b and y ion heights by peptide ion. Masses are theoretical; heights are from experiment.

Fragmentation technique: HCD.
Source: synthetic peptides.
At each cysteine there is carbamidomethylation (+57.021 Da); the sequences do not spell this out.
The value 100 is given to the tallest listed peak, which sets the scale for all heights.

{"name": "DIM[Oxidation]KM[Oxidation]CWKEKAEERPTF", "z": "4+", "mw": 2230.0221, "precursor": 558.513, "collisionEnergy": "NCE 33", "peakList": [[166.086, 59, "y1"], [229.118, 41, "b2"], [267.134, 7, "y2"], [364.187, 13, "y3"], [376.154, 10, "b3"], [412.219, 2, "y10(3+)"], [425.209, 3, "y7(2+)"], [474.245, 3, "y11(3+)"], [485.226, 3, "b11(3+)"], [489.256, 18, "y8(2+)"], [504.249, 7, "b4"], [520.288, 15, "y4"], [527.589, 7, "y12(3+)"], [553.777, 13, "y9(2+)"], [576.601, 16, "y13(3+)"], [617.825, 30, "y10(2+)"], [619.299, 57, "y14(3+)"], [623.288, 8, "b14(3+)"], [649.330, 38, "y5"], [668.311, 100, "y15(3+)"], [689.322, 7, "b16(3+)"], [691.817, 5, "b10(2+)"], [710.865, 11, "y11(2+)"], [778.373, 26, "y6"], [790.880, 15, "y12(2+)"], [849.410, 26, "y7"], [864.398, 15, "y13(2+)"], [928.445, 3, "y14(2+)"], [977.505, 7, "y8"], [1106.548, 5, "y9"]]}

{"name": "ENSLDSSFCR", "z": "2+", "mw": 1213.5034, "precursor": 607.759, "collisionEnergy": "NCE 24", "peakList": [[175.119, 6, "y1"], [244.093, 16, "b2"], [331.125, 11, "b3"], [335.150, 10, "y2"], [442.700, 3, "y7(2+)"], [444.209, 3, "b4"], [482.218, 14, "y3"], [486.216, 3, "y8(2+)"], [543.238, 2, "y9(2+)"], [559.236, 3, "b5"], [569.250, 25, "y4"], [656.282, 56, "y5"], [771.309, 100, "y6"], [884.393, 21, "y7"], [971.425, 35, "y8"]]}

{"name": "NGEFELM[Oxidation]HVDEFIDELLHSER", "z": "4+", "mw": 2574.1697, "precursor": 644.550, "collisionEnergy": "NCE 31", "peakList": [[172.072, 53, "b2"], [175.119, 19, "y1"], [264.630, 31, "y4(2+)"], [301.114, 62, "b3"], [304.162, 5, "y2"], [321.172, 16, "y5(2+)"], [377.714, 14, "y6(2+)"], [391.194, 43, "y3"], [442.235, 22, "y7(2+)"], [448.183, 2, "b4"], [499.749, 23, "y8(2+)"], [528.253, 100, "y4"], [537.240, 3, "b9(2+)"], [556.291, 21, "y9(2+)"], [580.285, 24, "y14(3+)"], [629.297, 30, "y15(3+)"], [629.825, 17, "y10(2+)"], [641.337, 68, "y5"], [659.274, 2, "b11(2+)"], [666.991, 46, "y16(3+)"], [694.346, 12, "y11(2+)"], [710.005, 29, "y17(3+)"], [732.809, 1, "b12(2+)"], [751.860, 32, "y12(2+)"], [754.421, 24, "y6"], [759.028, 69, "y18(3+)"], [801.394, 21, "y13(2+)"], [802.042, 5, "y19(3+)"], [821.049, 11, "y20(3+)"], [869.923, 34, "y14(2+)"], [883.463, 20, "y7"], [943.441, 10, "y15(2+)"], [998.490, 51, "y8"], [999.983, 6, "y16(2+)"], [1064.504, 2, "y17(2+)"], [1111.574, 11, "y9"], [1258.643, 4, "y10"], [1387.685, 2, "y11"], [1502.712, 3, "y12"]]}

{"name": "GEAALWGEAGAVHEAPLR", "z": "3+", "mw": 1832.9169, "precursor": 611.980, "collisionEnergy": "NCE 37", "peakList": [[175.119, 37, "y1"], [187.071, 86, "b2"], [258.108, 100, "b3"], [329.146, 32, "b4"], [361.701, 40, "y6(2+)"], [385.256, 31, "y3"], [411.235, 10, "y7(2+)"], [442.230, 3, "b5"], [446.754, 7, "y8(2+)"], [456.293, 59, "y4"], [475.264, 16, "y9(2+)"], [510.783, 30, "y10(2+)"], [575.304, 6, "y11(2+)"], [585.336, 55, "y5"], [603.815, 50, "y12(2+)"], [628.309, 3, "b6"], [696.855, 32, "y13(2+)"], [722.394, 90, "y6"], [753.397, 3, "y14(2+)"], [821.463, 35, "y7"], [892.500, 15, "y8"], [949.521, 42, "y9"], [1020.559, 36, "y10"], [1149.601, 7, "y11"], [1206.623, 34, "y12"]]}

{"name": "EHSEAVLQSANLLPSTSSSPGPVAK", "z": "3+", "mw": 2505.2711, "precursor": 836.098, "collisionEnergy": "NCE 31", "peakList": [[147.113, 2, "y1"], [218.150, 2, "y2"], [267.109, 7, "b2"], [383.690, 4, "b7(2+)"], [414.271, 4, "y4"], [447.719, 4, "b8(2+)"], [483.183, 2, "b4"], [491.235, 5, "b9(2+)"], [526.754, 1, "b10(2+)"], [554.221, 6, "b5"], [557.791, 21, "y12(2+)"], [568.345, 31, "y6"], [583.775, 6, "b11(2+)"], [614.333, 3, "y13(2+)"], [640.318, 23, "b12(2+)"], [653.289, 18, "b6"], [655.377, 7, "y7"], [742.409, 7, "y8"], [766.373, 14, "b7"], [829.441, 9, "y9"], [894.432, 14, "b8"], [930.489, 8, "y10"], [981.464, 6, "b9"], [1017.521, 10, "y11"], [1052.501, 5, "b10"], [1114.574, 100, "y12"], [1166.544, 13, "b11"], [1227.658, 8, "y13"], [1279.628, 12, "b12"], [1392.712, 7, "b13"]]}

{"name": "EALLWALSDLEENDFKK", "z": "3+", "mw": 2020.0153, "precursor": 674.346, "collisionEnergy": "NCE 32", "peakList": [[147.113, 22, "y1"], [201.087, 100, "b2"], [275.208, 13, "y2"], [314.171, 60, "b3"], [326.177, 4, "y5(2+)"], [422.276, 24, "y3"], [427.255, 6, "b4"], [511.761, 9, "y8(2+)"], [537.303, 10, "y4"], [569.275, 12, "y9(2+)"], [612.791, 49, "y10(2+)"], [651.346, 19, "y5"], [669.333, 62, "y11(2+)"], [684.372, 4, "b6"], [704.851, 91, "y12(2+)"], [780.389, 41, "y6"], [797.891, 79, "y13(2+)"], [854.433, 22, "y14(2+)"], [909.431, 48, "y7"], [910.975, 6, "y15(2+)"], [1022.515, 36, "y8"], [1137.542, 31, "y9"], [1224.574, 85, "y10"], [1337.658, 38, "y11"], [1408.695, 26, "y12"]]}

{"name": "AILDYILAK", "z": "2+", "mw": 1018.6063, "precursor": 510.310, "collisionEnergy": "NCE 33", "peakList": [[147.113, 16, "y1"], [185.128, 53, "b2"], [218.150, 16, "y2"], [331.234, 37, "y3"], [444.318, 11, "y4"], [576.303, 15, "b5"], [607.381, 28, "y5"], [722.408, 46, "y6"], [835.492, 100, "y7"]]}

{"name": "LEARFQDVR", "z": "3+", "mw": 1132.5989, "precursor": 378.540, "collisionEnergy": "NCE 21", "peakList": [[175.119, 2, "y1"], [243.134, 11, "b2"], [274.187, 51, "y2"], [373.203, 2, "b6(2+)"], [389.214, 2, "y3"], [410.725, 2, "y6(2+)"], [430.717, 1, "b7(2+)"], [446.243, 91, "y7(2+)"], [510.765, 100, "y8(2+)"]]}

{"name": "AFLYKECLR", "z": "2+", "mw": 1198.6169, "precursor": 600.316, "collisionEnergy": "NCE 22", "peakList": [[175.119, 9, "y1"], [219.113, 49, "b2"], [288.203, 2, "y2"], [332.197, 52, "b3"], [353.189, 4, "y5(2+)"], [434.721, 26, "y6(2+)"], [448.234, 13, "y3"], [491.263, 100, "y7(2+)"], [495.260, 15, "b4"], [564.797, 30, "y8(2+)"], [577.276, 48, "y4"], [623.355, 4, "b5"], [705.371, 59, "y5"], [752.398, 6, "b6"], [868.435, 67, "y6"], [981.519, 33, "y7"], [1025.512, 5, "b8"]]}

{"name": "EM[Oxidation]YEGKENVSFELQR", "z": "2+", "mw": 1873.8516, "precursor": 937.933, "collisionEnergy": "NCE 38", "peakList": [[175.119, 49, "y1"], [277.085, 49, "b2"], [303.178, 16, "y2"], [416.262, 42, "y3"], [440.149, 14, "b3"], [545.304, 22, "y4"], [625.330, 9, "y10(2+)"], [692.373, 24, "y5"], [718.362, 6, "y12(2+)"], [779.405, 91, "y6"], [799.894, 9, "y13(2+)"], [878.473, 26, "y7"], [992.516, 63, "y8"], [1121.559, 100, "y9"], [1249.654, 15, "y10"], [1306.675, 67, "y11"], [1435.718, 27, "y12"], [1598.781, 14, "y13"]]}

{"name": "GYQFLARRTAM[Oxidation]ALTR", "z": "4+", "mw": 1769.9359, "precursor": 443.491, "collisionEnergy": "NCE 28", "peakList": [[221.092, 3, "b2"], [425.915, 2, "y11(3+)"], [474.938, 24, "y12(3+)"], [517.624, 100, "y13(3+)"], [571.979, 2, "y14(3+)"]]}

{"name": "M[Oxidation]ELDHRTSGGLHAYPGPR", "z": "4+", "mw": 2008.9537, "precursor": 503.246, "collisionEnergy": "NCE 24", "peakList": [[213.627, 4, "y4(2+)"], [277.085, 4, "b2"], [426.246, 22, "y4"], [450.879, 11, "b12(3+)"], [474.558, 15, "b13(3+)"], [484.259, 4, "y9(2+)"], [502.596, 100, "y14(3+)"], [505.196, 9, "b4"], [528.912, 13, "b14(3+)"], [540.938, 6, "y15(3+)"], [578.633, 15, "y16(3+)"], [589.309, 6, "y5"], [607.285, 6, "b11(2+)"], [621.647, 6, "y17(3+)"], [660.346, 6, "y6"], [675.815, 6, "b12(2+)"], [711.333, 4, "b13(2+)"], [792.865, 2, "b14(2+)"]]}

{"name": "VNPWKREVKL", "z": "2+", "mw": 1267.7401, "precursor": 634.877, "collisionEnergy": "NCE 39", "peakList": [[132.102, 7, "y1"], [214.119, 40, "b2"], [260.197, 28, "y2"], [359.265, 4, "y3"], [479.795, 5, "y7(2+)"], [528.322, 41, "y8(2+)"], [585.343, 7, "y9(2+)"], [644.409, 15, "y5"], [772.504, 47, "y6"], [781.447, 3, "b6"], [910.489, 5, "b7"], [958.583, 44, "y7"], [1055.636, 100, "y8"]]}

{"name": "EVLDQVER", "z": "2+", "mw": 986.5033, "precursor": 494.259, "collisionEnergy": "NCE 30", "peakList": [[175.119, 17, "y1"], [229.118, 42, "b2"], [266.148, 3, "y4(2+)"], [304.162, 21, "y2"], [323.661, 2, "y5(2+)"], [380.203, 12, "y6(2+)"], [403.230, 30, "y3"], [531.289, 53, "y4"], [646.315, 100, "y5"], [759.400, 93, "y6"], [858.468, 2, "y7"]]}